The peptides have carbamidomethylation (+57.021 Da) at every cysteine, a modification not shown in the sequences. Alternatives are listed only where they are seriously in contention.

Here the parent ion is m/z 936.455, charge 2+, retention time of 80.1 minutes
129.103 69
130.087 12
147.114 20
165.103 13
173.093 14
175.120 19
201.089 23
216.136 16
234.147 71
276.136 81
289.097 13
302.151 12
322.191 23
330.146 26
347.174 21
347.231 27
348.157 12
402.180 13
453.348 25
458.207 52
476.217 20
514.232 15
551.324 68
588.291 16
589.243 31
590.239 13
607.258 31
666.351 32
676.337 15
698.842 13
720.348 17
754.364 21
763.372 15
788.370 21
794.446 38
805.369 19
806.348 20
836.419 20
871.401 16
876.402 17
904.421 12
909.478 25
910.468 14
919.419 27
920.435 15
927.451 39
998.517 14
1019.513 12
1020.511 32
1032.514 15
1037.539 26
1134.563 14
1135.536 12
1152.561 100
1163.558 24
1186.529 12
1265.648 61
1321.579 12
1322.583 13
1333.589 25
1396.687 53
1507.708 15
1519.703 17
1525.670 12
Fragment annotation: y1 (147.114), y2 (234.147), y3 (347.231), y5 (551.324), y6 (666.351), y7 (794.446), y8 (909.478), y9 (1037.539), y10 (1152.561), y11 (1265.648), y12 (1396.687), y12++ (698.842), y14++ (836.419), b2 (201.089), b3 (348.157), b4 (476.217), b5 (607.258), b6 (720.348), b11 (1321.579), b13 (1525.670), y1-H2O (129.103), y1-NH3 (130.087), y2-H2O (216.136), y9-NH3 (1020.511), y10-NH3 (1135.536), y13-NH3 (1507.708), y13-NH3++ (754.364), b3-H2O (330.146), b4-H2O (458.207), b5-H2O (589.243), a2 (173.093), p-H2O++ (927.451), int FQ (276.136), int AFQ (347.174), b11 iso1 (1322.583)
Suggested sequence: EAFQMIDQDKDGFISK (confidence 99%)
Mods: none
Elemental formula: C82H126N20O28S
Theoretical neutral mass: 1870.8771 Da
Matched intensity: 70%
Cleavages seen: 13 of 15
Measured neutral mass: 1870.895 Da
Stretches of unproven order: E1-A2, G12-F13

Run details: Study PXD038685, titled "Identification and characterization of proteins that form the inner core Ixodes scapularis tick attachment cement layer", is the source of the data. The study's record names Ixodes scapularis and Oryctolagus cuniculus. The study identifies proteins forming the inner core layer of Ixodes scapularis attachment cement, aiming to find targets whose disruption would prevent tick feeding. Cement was isolated by laser-capture microdissection from cryosections of rabbit skin biopsies at sites where adult female ticks had been attached for 6 h or 24 h, and proteins were identified by LC-MS/MS, with unfed tick mouthparts used for comparison. Laser-captured cement from skin cryosections extracted in urea buffer, reduced (TCEP), alkylated (iodoacetamide), trypsin-digested in solution; nanoflow reversed-phase C18 LC-MS/MS on Easy NanoLC II with Q Exactive, searched against tick and rabbit proteins. Conditions of this sample: extract: urea protein extract, trypsin digest. The proteins underwent trypsin digestion. Acquired on Q Exactive HF.